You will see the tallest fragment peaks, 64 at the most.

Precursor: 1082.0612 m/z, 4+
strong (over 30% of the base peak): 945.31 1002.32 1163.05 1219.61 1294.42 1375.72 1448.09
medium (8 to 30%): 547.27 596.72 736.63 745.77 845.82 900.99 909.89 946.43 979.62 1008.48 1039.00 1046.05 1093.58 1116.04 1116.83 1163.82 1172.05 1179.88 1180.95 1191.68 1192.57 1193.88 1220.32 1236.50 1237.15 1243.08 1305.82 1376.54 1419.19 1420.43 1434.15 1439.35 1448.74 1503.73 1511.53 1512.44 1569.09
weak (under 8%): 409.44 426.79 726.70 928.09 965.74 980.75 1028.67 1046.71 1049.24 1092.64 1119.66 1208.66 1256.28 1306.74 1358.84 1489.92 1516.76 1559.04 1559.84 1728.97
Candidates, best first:
  [Carbamidomethyl]-TIHLTMPQLVLQGSYDLQDLLAQAELPAILHTELNLQK [0.20]
  TIH[Carbamidomethyl]LTMPQLVLQGSYDLQDLLAQAELPAILHTELNLQK [0.15]
Labelled peaks for the first candidate: 1208.66 is y(10), 945.31 is y(17)^2+, 1116.04 is y(20)^2+, 1179.88 is y(21)^2+, 1236.50 is y(22)^2+, 1375.72 is y(24)^2+, 1511.53 is y(27)^2+, 409.44 is b(3), 979.62 is b(8), 1092.64 is b(9), 547.27 is b(9)^2+, 596.72 is b(10)^2+, 928.09 is b(16)^2+, 1163.05 is b(20)^2+, 1219.61 is b(21)^2+, 1358.84 is y(12)-18, 1728.97 is y(31)-18^2+, 745.77 is b(13)^2+ or y(13)^2+, 845.82 is y(15)^2+ or y(7), 1419.19 is b(25)^2+ or y(25)^2+, 980.75 is b(8) 13C

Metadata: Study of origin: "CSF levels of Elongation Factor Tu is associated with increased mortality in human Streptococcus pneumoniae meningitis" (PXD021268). The sample is from Homo sapiens. The sample: material: cerebrospinal fluid; clinical group: pneumococcal meningitis; time: hospital admission, before antibiotics. Peptides were produced with trypsin as the protease. MS instrument: LTQ Orbitrap | fragmentation: CID. Fragment masses are of low resolution, good to about 0.5 m/z.